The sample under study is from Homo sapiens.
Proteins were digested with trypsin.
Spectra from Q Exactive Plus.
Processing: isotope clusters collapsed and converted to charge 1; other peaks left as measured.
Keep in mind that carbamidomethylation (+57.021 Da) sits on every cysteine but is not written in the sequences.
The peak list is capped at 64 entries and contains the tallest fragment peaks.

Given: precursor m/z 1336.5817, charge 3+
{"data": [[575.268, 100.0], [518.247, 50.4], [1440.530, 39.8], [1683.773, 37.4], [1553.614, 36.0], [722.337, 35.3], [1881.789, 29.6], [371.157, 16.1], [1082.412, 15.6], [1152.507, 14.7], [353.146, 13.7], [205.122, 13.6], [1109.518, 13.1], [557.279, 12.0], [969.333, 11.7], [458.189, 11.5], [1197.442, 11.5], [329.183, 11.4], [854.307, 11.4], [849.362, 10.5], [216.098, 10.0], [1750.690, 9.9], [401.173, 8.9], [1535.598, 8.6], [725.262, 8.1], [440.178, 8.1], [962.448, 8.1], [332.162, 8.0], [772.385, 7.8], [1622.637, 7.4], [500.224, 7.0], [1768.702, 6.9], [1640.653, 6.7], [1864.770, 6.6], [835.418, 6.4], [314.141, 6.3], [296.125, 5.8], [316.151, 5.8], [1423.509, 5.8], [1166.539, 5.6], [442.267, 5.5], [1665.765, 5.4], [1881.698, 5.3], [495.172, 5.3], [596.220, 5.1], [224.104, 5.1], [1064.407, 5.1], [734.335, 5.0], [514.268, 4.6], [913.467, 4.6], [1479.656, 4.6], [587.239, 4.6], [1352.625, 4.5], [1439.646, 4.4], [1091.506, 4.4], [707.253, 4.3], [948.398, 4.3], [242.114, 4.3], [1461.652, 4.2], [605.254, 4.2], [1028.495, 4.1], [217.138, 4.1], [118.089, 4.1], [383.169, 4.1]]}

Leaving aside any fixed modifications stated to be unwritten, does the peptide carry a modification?
No modification to report.

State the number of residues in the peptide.
Residues: 36.

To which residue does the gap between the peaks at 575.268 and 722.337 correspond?
The gap comes to 147.069. The residue that fits is phenylalanine (F), residue mass 147.068.

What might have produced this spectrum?
YTDDTEEDLDNEISQLIDSQPFSSISDDLFGPSESV, probability 0.90

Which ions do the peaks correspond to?
y(5) = 518.247, y(6) = 575.268, y(7) = 722.337, y(8) = 835.418, y(11) = 1152.507, y(13) = 1352.625, y(14) = 1439.646, y(16) = 1683.773, b(4) = 495.172, b(5) = 596.220, b(6) = 725.262, b(7) = 854.307, b(8) = 969.333, b(9) = 1082.412, b(10) = 1197.442, b(12) = 1440.530, b(13) = 1553.614, b(14) = 1640.653, b(15) = 1768.702, b(16) = 1881.789, y(3)-H2O = 316.151, y(16)-H2O = 1665.765, b(6)-H2O = 707.253, b(9)-H2O = 1064.407, b(12)-NH3 = 1423.509, b(13)-H2O = 1535.598, b(14)-H2O = 1622.637, b(15)-H2O = 1750.690, b(16)-NH3 = 1864.770, int(SQ) = 216.098, int(GPS-H2O) = 224.104, int(GPS) = 242.114, int(ISQ) = 329.183, int(PFS) = 332.162, int(GPSE) = 371.157, int(ISQL) = 442.267, int(DLDN) = 458.189

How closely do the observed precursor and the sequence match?
The computed m/z is 1336.5903; the error is therefore -6.4 ppm.

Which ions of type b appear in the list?
b4, b5, b6, b7, b8, b9, b10, b12, b13, b14, b15 and b16.